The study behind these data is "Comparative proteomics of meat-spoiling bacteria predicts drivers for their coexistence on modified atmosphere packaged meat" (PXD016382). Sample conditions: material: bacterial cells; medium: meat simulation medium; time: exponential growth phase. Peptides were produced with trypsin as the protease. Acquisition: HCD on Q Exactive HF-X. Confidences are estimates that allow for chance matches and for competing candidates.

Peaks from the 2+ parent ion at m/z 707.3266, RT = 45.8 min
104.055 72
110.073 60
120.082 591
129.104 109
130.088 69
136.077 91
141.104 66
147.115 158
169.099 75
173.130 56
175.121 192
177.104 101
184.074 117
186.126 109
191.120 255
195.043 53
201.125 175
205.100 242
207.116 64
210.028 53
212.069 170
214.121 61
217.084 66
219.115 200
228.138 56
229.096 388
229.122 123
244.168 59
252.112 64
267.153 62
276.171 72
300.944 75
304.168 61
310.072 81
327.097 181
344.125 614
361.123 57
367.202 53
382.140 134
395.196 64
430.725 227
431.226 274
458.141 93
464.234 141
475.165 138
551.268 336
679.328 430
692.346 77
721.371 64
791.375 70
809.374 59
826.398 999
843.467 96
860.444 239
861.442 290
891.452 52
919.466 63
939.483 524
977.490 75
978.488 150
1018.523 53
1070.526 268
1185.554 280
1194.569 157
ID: NNDMLFQSGMTR (secure, 99%)
Modified residues: none | Error: +14.8 ppm | Matched intensity: 53% | Bonds covered: 9 of 11 | Protein match: Winged helix-turn-helix transcriptional regulator (KII88_00370, A0AB35FW14) | Residues: 4-15 | Protein's organism: Leuconostoc gelidum | Residues the ladder does not order: G9-M10
Peak labels:
104.055 72 immonium M
110.073 60 ?
120.082 591 immonium F
129.104 109 ?
130.088 69 ?
136.077 91 ?
141.104 66 ?
147.115 158 ?
169.099 75 ?
173.130 56 ?
175.121 192 y1
177.104 101 ?
184.074 117 ?
186.126 109 ?
191.120 255 ?
195.043 53 ?
201.125 175 ?
205.100 242 ?
207.116 64 ?
210.028 53 ?
212.069 170 b2-NH3
214.121 61 ?
217.084 66 ?
219.115 200 ?
228.138 56 ?
229.096 388 b2
229.122 123 ?
244.168 59 ?
252.112 64 ?
267.153 62 ?
276.171 72 y2
300.944 75 ?
304.168 61 ?
310.072 81 ?
327.097 181 b3-NH3
344.125 614 b3
361.123 57 int. NDM
367.202 53 ?
382.140 134 ?
395.196 64 ?
430.725 227 ?
431.226 274 ?
458.141 93 b4-NH3
464.234 141 y4
475.165 138 b4
551.268 336 y5
679.328 430 y6
692.346 77 ?
721.371 64 ?
791.375 70 ?
809.374 59 y7-NH3
826.398 999 y7
843.467 96 ?
860.444 239 ?
861.442 290 ?
891.452 52 ?
919.466 63 ?
939.483 524 y8
977.490 75 ?
978.488 150 ?
1018.523 53 ?
1070.526 268 y9
1185.554 280 y10
1194.569 157 ?